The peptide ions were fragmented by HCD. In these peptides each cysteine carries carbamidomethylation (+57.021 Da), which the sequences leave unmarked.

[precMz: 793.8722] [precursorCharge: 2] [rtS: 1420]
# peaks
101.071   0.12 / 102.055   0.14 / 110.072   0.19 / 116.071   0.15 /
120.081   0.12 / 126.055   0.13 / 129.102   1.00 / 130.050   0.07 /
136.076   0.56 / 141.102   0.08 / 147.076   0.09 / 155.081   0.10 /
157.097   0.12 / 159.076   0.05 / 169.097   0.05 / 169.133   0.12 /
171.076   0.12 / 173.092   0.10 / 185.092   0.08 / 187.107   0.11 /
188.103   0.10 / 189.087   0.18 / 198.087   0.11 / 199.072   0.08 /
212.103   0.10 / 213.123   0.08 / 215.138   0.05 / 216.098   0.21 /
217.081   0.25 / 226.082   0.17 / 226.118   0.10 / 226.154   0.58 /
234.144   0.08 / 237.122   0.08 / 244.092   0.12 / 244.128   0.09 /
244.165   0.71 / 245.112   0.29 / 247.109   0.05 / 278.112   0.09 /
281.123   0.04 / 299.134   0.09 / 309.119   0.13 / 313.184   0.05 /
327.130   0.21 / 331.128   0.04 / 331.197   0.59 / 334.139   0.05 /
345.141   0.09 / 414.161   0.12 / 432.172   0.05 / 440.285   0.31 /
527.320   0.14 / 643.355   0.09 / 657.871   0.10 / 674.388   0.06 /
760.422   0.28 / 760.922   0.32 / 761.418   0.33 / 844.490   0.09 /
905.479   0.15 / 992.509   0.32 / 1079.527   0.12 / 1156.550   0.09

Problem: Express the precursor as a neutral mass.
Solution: The expression (m/z − 1.00728) × 2 evaluates to 1585.730 Da.

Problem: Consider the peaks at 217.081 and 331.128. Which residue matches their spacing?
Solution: The gap comes to 114.047. The residue that fits is asparagine (N), residue mass 114.043.

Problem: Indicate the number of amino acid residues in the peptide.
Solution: 15 residues in total.

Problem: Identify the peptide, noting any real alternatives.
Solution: SENTYSSGSSFPVPK
Certainty: 0.98

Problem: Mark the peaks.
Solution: 129.102 is y_1-H2O, 244.165 is y_2, 226.154 is y_2-H2O, 136.076 is imm(Y), 761.418 is y_7, 992.509 is y_10, 440.285 is y_4, 217.081 is b_2, 327.130 is internal-ENT-H2O, 189.087 is a_2, 905.479 is y_9, 102.055 is imm(E), 120.081 is imm(F), 414.161 is b_4-H2O, 345.141 is internal-ENT, 199.072 is b_2-H2O, 674.388 is y_6, 432.172 is b_4, 331.128 is b_3

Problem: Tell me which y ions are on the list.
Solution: y2, y4, y6, y7, y9 and y10.